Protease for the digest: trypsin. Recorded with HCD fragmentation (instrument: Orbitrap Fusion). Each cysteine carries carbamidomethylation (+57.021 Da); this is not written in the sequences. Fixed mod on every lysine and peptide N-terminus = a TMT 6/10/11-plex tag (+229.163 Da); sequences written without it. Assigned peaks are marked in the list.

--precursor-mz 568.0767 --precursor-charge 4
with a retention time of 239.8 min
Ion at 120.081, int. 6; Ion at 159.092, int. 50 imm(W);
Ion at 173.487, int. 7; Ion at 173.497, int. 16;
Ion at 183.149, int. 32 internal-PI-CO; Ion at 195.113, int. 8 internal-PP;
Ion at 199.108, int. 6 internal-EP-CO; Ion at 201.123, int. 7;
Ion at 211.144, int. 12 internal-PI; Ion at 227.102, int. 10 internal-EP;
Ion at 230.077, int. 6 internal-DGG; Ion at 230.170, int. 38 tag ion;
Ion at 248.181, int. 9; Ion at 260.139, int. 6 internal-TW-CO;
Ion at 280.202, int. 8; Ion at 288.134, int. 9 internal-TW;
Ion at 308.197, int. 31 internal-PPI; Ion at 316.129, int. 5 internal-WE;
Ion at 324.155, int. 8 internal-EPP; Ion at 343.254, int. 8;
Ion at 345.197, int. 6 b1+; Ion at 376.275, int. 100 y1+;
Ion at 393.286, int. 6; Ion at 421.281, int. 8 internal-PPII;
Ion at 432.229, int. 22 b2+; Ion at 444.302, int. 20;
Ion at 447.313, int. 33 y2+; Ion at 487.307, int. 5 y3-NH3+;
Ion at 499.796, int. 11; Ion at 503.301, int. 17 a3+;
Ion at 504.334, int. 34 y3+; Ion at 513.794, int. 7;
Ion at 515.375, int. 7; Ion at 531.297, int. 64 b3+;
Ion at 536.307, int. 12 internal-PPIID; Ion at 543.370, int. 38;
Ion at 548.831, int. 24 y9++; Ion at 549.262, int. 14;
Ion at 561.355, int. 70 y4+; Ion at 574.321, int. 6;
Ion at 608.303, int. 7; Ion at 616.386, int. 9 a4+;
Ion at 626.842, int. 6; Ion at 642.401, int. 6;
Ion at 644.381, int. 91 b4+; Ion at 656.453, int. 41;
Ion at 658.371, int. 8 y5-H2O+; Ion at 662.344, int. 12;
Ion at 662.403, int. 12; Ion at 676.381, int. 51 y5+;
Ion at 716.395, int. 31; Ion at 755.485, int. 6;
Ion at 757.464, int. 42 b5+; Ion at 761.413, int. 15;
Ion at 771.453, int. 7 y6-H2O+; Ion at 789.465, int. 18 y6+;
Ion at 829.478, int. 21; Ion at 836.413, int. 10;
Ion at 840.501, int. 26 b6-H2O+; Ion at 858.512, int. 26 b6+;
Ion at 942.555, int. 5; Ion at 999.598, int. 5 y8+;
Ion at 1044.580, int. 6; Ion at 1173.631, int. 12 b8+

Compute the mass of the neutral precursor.
(m/z − 1.00728) × 4 = 2268.278 Da.

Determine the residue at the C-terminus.
K (lysine).

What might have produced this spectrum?
- DSVLLTWEPPIIDGGAK: 0.99

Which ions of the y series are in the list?
y1, y2, y3, y4, y5, y6, y8 and y9.

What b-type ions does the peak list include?
b1, b2, b3, b4, b5, b6 and b8.

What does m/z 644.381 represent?
That peak, m/z 644.381, is b4+: the first 4 residues (DSVL), charge 1+.

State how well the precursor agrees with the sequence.
The expected m/z is 568.0766, making the error +0.2 ppm.